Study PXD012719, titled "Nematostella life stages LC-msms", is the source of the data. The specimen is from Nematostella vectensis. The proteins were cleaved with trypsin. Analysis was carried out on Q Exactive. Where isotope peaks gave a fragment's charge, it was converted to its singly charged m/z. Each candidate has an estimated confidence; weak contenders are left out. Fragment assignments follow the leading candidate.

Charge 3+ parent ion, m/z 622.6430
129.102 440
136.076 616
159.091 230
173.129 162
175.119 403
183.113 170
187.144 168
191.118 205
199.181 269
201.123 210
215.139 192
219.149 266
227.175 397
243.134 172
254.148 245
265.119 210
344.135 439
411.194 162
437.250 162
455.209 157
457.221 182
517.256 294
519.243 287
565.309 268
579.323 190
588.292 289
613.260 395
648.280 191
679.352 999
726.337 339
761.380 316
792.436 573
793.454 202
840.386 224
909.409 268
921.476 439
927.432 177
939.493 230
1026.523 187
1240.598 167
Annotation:
  679.352 y5
  136.076 imm. Y
  792.436 y6
  175.119 y1
  613.260 b6
  726.337 b7
  565.309 y4
  909.409 b9-H2O
  939.493 y7
  840.386 b8
  1026.523 y8
  927.432 b9
  411.194 b4
  437.250 y3
  455.209 b9-H2O++
Proposed peptide: SSHVSDINSFLNQYVR 0.99
Modified residues: none
Molecular formula: C81H124N24O27
Monoisotopic mass: 1864.9068 Da
Precursor error: +0.2 ppm
Explained intensity: 45%
Cleavages seen: 10 of 15
Precursor neutral mass: 1864.907 Da
Stretches of unproven order: S1-V4, S5-D6, Y14-V15